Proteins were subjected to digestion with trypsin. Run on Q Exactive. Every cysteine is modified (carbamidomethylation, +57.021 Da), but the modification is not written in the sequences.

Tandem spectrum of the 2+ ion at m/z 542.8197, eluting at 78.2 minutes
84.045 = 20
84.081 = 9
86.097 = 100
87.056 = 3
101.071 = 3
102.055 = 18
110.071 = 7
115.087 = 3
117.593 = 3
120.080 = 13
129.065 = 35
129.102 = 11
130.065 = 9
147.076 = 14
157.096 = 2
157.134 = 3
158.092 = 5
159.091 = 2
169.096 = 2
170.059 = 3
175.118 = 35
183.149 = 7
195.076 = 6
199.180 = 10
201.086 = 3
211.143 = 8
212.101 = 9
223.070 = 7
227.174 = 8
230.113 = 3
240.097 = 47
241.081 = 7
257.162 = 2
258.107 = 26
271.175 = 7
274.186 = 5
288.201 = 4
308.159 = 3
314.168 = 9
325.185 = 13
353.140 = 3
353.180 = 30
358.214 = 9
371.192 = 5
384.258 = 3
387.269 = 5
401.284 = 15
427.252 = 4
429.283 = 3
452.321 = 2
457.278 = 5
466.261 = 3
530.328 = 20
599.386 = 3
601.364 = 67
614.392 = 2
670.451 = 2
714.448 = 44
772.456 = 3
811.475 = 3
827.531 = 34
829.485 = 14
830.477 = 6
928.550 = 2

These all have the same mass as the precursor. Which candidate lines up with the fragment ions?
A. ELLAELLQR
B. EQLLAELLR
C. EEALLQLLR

B, that is, EQLLAELLR.

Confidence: confident
What each peak is: imm L/I = 86.10, y5 = 601.36, b2-H2O = 240.10, y6 = 714.45, y1 = 175.12, y7 = 827.53, b3-H2O = 353.18, b2 = 258.11, imm E-H2O = 84.05, y4 = 530.33, a1 = 102.06, y3 = 401.28, internal LL-CO = 199.18, internal LAE = 314.17, internal LL = 227.17, y2-NH3 = 271.18, b2-NH3 = 241.08, b3 = 371.19, y1-NH3 = 158.09, internal LLAE = 427.25, y2 = 288.20, internal AE = 201.09, a2 = 230.11, imm Q = 101.07, y3-NH3 = 384.26, b4-H2O = 466.26